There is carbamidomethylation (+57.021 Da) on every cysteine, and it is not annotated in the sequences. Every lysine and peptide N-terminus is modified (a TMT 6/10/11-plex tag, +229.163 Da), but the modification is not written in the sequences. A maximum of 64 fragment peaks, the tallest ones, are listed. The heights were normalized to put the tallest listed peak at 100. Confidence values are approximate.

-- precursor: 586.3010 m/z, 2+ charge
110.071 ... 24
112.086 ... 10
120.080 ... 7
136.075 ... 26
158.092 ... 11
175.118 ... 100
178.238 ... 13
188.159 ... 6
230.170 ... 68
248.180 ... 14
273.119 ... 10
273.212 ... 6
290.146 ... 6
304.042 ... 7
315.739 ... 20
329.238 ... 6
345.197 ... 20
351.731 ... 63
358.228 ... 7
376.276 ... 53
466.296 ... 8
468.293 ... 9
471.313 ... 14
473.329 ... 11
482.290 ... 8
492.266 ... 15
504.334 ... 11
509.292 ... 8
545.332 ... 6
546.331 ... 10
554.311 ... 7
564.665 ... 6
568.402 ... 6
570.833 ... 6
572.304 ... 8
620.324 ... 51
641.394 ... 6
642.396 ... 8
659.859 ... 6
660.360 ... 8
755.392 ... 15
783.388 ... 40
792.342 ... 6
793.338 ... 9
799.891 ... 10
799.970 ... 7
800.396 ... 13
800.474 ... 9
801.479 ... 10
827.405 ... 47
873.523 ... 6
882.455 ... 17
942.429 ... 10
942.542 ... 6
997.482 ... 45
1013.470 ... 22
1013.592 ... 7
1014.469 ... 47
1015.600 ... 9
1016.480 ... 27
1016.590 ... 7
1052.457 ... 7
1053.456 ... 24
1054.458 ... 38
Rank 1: DFQYVDR
Posterior probability: 99%
Molecular formula: C50[13C]4H79N12[15N]O16 | Precursor error: +0.2 ppm | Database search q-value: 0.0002 | Residues whose order the peaks leave open: none
Annotation:
- 175.12: y1
- 230.17: whole tag
- 620.32: b3
- 827.41: y6
- 997.48: b6
- 783.39: b4
- 136.08: Imm-Y
- 345.20: b1
- 882.46: b5
- 492.27: b2
- 755.39: a4
- 158.09: y1-NH3
- 273.12: y2-NH3
- 112.09: Imm-R-NH3
- 120.08: Imm-F
- 290.15: y2

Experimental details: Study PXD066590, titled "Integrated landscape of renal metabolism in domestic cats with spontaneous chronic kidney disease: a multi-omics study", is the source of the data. Sample: Felis catus. Sample conditions: material: kidney cortex. Protein cleavage by trypsin. Analysis was carried out on Orbitrap Fusion Lumos.